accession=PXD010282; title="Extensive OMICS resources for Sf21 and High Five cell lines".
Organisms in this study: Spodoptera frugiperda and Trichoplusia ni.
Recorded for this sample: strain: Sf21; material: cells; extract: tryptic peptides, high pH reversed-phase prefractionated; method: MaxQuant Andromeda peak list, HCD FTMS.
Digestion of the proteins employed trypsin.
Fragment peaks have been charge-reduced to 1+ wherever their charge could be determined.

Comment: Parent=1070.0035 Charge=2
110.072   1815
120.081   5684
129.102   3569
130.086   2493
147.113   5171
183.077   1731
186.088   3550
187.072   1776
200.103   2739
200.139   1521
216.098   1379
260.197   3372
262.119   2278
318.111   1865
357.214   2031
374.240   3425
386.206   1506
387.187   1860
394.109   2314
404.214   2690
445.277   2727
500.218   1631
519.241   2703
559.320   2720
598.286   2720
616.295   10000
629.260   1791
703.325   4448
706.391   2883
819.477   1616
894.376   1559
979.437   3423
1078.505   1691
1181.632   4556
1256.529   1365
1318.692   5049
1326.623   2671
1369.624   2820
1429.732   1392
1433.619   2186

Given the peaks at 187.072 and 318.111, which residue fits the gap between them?
Taking the difference yields 131.039, in agreement with methionine (M), residue mass 131.040.

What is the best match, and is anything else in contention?
GEMM[Oxidation]DLQHGSAFLFNANIK
Estimated confidence: probable, 95%

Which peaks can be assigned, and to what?
110.072  imm H
120.081  imm F
129.102  y1-18
130.086  y1-17
147.113  y1
186.088  internal NA
187.072  b2
216.098  internal GSA
260.197  y2
262.119  internal FN
318.111  b3
357.214  y3-17
374.240  y3
394.109  internal MM[Oxidation]D
445.277  y4
559.320  y5
629.260  b6-64
706.391  y6
819.477  y7
894.376  b8-64
1181.632  y11
1256.529  b12-64
1318.692  y12
1369.624  b13-64
1429.732  y13-17
1433.619  b13

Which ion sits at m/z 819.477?
The ion at m/z 819.477 is y7, corresponding to the last 7 residues (LFNANIK), charge 1+.

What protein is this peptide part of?
L-lactate dehydrogenase (LOC118272480, A0A9R0EMB6, Spodoptera frugiperda), residues 76 to 94.

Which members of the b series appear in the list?
b2, b3 and b13.